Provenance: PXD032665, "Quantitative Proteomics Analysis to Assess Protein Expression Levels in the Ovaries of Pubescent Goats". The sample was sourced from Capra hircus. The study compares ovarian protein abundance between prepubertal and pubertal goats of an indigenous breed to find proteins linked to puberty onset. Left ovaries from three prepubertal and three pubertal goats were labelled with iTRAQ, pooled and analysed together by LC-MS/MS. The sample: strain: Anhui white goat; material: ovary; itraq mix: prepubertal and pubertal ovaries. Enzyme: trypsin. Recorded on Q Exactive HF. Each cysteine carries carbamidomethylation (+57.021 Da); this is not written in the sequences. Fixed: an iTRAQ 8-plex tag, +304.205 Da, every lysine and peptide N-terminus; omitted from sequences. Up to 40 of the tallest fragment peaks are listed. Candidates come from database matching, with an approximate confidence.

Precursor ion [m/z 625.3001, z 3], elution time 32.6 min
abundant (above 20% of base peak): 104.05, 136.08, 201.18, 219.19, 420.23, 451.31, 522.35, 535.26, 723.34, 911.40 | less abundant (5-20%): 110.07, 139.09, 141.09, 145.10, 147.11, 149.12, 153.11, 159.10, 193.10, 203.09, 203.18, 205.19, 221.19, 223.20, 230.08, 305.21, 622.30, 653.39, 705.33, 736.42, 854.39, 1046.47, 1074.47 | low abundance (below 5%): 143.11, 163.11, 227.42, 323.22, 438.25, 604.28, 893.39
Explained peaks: 104.05 [immonium M], 136.08 [immonium Y], 203.09 [MA internal], 420.23 [b1], 451.31 [y1], 522.35 [y2], 535.26 [b2], 604.28 [b3-H2O], 622.30 [b3], 653.39 [y3], 705.33 [b4-H2O], 723.34 [b4], 736.42 [y4-CH4SO], 854.39 [b5], 893.39 [b6-H2O], 911.40 [b6], 1046.47 [a7], 1074.47 [b7]
Putative peptide: DN[Deamidated]STMGYM[Oxidation]MAK 95%
Modified residues: deamidation on N2 and oxidation on M8 | Formula: C64[13C]14H128N18[15N]2O26S3 | Explained intensity: 67% | Bond coverage: 10 of 10 | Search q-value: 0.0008 | Observed mass: 1872.878 Da | Order not fixed by the main ion series: none